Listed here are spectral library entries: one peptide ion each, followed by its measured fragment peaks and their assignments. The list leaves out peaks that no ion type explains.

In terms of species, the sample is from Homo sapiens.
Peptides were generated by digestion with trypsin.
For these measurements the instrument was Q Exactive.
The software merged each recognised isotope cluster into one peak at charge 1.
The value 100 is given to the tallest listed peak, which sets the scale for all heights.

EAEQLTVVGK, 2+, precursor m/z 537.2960
[204.134, 100] (y(2))
[303.201, 78] (y(3))
[503.314, 64] (y(5))
[616.401, 47] (y(6))
[402.270, 42] (y(4))
[173.092, 36] (a(2))
[312.119, 35] (b(3)-H2O)
[183.076, 32] (b(2)-H2O)
[240.097, 31] (int(EQ-H2O))
[744.466, 29] (y(7))
[440.180, 24] (b(4)-H2O)
[727.432, 16] (y(7)-NH3)
[873.503, 15] (y(8))
[258.106, 14] (int(EQ))
[147.112, 13] (y(1))
[201.086, 11] (b(2))
[201.123, 10] (int(TV))
[173.127, 10] (int(TV-CO))
[186.123, 8] (y(2)-H2O)
[187.108, 6] (y(2)-NH3)
Probability correct: 99%

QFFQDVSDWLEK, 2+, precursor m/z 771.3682
[991.466, 100] (y(8))
[777.375, 82] (y(6))
[1119.521, 58] (y(9))
[248.137, 55] (a(2))
[1267.598, 48] (b(10)+i)
[1102.501, 48] (y(9)-NH3)
[575.317, 46] (y(4))
[276.130, 43] (b(2))
[1266.585, 41] (b(10))
[876.441, 40] (y(7))
[949.402, 31] (b(8)-H2O)
[649.262, 25] (b(5)-NH3)
[258.121, 22] (b(2)-H2O)
[423.201, 22] (b(3))
[389.237, 19] (y(3))
[406.175, 18] (b(3)-NH3)
[258.144, 18] (y(2)-H2O)
[159.091, 16] (imm(W))
[276.155, 16] (y(2))
[690.343, 15] (y(5))
[147.112, 14] (y(1))
[391.160, 14] (int(FQD))
[259.105, 8] (b(2)-NH3)
[533.244, 8] (b(4)-H2O)
[405.189, 7] (b(3)-H2O)
[648.278, 5] (b(5)-H2O)
[551.761, 5] (y(9)-NH3^2)
[551.265, 5] (b(4))
Probability correct: 99%

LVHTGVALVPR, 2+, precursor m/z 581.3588
[931.545, 100] (y(9)-H2O)
[812.496, 87] (y(8))
[711.450, 77] (y(7))
[350.218, 28] (b(3))
[949.556, 26] (y(9))
[239.114, 16] (int(HT))
[272.172, 14] (y(2))
[555.358, 13] (y(5))
[572.354, 7] (parent-H2O^2)
[185.165, 6] (a(2))
[255.145, 6] (y(2)-NH3)
[654.431, 5] (y(6))
[332.210, 5] (b(3)-H2O)
[175.119, 5] (y(1))
[660.385, 4] (b(7)-H2O)
[515.814, 4] (y(10)-H2O^2)
[237.135, 3] (int(VH))
Probability correct: 99%

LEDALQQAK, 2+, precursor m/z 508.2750
[773.414, 100] (y(7))
[215.139, 65] (a(2))
[243.134, 28] (b(2))
[658.387, 20] (y(6))
[346.209, 14] (y(3))
[457.241, 13] (y(4)-NH3)
[474.262, 7] (y(4))
[587.349, 7] (y(5))
[147.113, 4] (y(1))
[328.197, 4] (y(3)-H2O)
[245.077, 4] (int(ED))
[218.151, 4] (y(2))
[329.183, 3] (y(3)-NH3)
[201.122, 3] (y(2)-NH3)
Probability correct: 99%

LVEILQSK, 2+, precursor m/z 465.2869
[717.410, 100] (y(6))
[185.164, 68] (a(2))
[213.160, 23] (b(2))
[475.284, 19] (y(4))
[588.371, 16] (y(5))
[234.145, 9] (y(2))
[242.149, 8] (int(LQ))
[362.202, 8] (y(3))
[816.484, 8] (y(7))
[344.192, 8] (y(3)-H2O)
[215.139, 8] (int(EI-CO))
[342.203, 6] (b(3))
[699.397, 6] (y(6)-H2O)
[243.133, 5] (int(EI))
[345.178, 4] (y(3)-NH3)
[229.118, 4] (int(VE))
[147.112, 4] (y(1))
Probability correct: 99%